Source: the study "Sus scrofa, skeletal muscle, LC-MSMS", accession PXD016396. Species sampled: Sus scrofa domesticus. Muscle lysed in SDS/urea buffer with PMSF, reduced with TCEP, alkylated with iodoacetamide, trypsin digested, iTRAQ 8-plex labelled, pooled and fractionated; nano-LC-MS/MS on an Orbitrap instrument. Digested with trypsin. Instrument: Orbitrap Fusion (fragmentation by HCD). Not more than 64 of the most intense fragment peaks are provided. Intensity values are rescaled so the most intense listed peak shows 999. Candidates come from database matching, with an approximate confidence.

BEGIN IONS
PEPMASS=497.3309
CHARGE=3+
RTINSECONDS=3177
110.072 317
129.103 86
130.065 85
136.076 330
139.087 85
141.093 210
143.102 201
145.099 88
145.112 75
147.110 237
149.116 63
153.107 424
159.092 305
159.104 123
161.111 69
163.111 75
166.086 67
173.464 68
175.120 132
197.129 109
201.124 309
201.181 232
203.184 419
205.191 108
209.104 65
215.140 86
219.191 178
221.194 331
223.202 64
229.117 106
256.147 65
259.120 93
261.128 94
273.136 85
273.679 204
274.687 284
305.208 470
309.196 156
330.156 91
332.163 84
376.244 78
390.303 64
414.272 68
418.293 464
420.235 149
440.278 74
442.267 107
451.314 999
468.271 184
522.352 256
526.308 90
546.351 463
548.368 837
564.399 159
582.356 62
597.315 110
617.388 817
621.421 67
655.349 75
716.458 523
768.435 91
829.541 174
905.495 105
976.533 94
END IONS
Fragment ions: {"y1": 451.314, "y2": 548.368, "b3": 617.388, "b4": 716.458, "tag ion": 305.208, "b1": 418.293, "b2": 546.351, "y2++": 274.687, "b5": 829.541, "a1": 390.303}
Sequence: [iTRAQ8plex]-IQAVLLPK[iTRAQ8plex]
Estimated confidence: 0.99
Chemical formula: C56[13C]14H124N16[15N]2O16 | Calculated mass: 1488.9853 Da | Peptide ends: one end was not made by the enzyme